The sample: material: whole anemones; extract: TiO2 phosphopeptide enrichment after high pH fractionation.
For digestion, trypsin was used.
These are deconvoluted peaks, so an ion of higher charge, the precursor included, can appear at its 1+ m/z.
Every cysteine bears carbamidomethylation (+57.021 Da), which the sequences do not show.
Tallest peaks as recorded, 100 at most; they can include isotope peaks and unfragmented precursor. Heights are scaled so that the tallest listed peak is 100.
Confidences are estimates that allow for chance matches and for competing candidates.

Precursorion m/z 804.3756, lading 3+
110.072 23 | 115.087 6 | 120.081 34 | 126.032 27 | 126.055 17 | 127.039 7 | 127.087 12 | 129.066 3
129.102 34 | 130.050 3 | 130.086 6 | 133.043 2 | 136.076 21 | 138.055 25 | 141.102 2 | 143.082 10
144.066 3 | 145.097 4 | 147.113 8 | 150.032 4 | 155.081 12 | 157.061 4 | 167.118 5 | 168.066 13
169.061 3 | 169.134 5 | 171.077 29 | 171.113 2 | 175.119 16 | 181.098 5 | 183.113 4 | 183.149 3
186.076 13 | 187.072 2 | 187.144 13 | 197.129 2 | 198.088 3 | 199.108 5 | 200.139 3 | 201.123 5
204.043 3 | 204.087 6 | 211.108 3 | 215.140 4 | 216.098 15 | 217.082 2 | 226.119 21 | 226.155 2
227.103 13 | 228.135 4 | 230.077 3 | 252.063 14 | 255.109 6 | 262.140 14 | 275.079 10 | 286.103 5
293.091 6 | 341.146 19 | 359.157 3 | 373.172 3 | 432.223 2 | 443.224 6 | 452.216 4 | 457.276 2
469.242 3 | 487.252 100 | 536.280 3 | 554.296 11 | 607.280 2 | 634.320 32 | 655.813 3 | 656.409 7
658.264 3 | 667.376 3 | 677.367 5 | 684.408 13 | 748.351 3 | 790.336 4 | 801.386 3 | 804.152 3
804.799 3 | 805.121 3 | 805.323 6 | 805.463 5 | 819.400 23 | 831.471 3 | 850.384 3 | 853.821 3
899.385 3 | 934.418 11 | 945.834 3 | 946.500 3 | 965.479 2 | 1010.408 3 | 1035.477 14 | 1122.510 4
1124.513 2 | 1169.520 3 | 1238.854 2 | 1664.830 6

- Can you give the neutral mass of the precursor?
  2410.105 Da, where the mass equals 3 times (m/z − 1.00728).

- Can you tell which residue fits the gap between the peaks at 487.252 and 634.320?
  A residue mass of 147.068, that of phenylalanine (F), matches the observed gap of 147.068.

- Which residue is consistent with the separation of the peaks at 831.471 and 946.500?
  Observed difference: 115.029. Matching residue: aspartate (D). Residue mass: 115.027.

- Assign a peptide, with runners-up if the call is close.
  {"KLNTNIFDNNDSTDGQFPQDK": "99%"}

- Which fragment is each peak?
  imm(F) (120.081), y1-18 (129.102), y1-17 (130.086), y1 (147.113), y2 (262.140), int. PQD (341.146), y3-17 (373.172), int. LNTN (443.224), b4 (457.276), y4-18 (469.242), y4 (487.252), b5-17 (554.296), y5 (634.320), a6 (656.409), b6-17 (667.376), b6 (684.408), y7-18 (801.386), y7 (819.400), b7 (831.471), y8 (934.418), b8 (946.500), y9 (1035.477), y10 (1122.510)

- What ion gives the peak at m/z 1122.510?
  For m/z 1122.510, the assignment is y10: the last 10 residues (STDGQFPQDK), charge 1+.